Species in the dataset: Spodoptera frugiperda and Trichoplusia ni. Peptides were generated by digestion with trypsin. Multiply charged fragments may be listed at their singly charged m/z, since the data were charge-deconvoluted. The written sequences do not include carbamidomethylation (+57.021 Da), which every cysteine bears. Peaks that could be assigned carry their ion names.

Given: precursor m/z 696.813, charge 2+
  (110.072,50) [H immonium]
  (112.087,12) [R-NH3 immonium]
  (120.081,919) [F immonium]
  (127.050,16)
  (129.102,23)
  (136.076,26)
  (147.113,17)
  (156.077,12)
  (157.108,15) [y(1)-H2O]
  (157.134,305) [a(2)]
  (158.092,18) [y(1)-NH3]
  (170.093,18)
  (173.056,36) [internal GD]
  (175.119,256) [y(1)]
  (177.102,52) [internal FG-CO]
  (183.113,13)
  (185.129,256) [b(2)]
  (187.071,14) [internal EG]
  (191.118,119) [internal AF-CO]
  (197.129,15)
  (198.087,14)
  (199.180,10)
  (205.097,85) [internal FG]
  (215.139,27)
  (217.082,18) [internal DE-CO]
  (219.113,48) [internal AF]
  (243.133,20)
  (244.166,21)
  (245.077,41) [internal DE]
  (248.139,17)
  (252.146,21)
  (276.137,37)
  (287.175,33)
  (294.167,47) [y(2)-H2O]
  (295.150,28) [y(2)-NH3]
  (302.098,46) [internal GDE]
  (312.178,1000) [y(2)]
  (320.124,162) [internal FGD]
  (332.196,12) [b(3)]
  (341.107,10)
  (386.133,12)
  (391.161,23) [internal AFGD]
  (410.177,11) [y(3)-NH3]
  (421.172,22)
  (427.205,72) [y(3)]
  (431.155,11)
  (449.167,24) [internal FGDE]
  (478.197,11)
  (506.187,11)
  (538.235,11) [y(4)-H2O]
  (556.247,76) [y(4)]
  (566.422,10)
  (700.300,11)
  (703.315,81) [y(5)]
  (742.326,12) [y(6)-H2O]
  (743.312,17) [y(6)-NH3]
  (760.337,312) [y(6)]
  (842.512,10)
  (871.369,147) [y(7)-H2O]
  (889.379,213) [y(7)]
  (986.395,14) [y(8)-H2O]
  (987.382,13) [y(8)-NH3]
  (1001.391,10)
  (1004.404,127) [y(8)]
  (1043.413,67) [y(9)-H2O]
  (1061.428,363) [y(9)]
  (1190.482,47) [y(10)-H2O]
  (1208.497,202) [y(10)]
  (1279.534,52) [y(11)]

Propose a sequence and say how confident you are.
1) LAFGDEGFEDHR 99%

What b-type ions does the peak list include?
b2 and b3.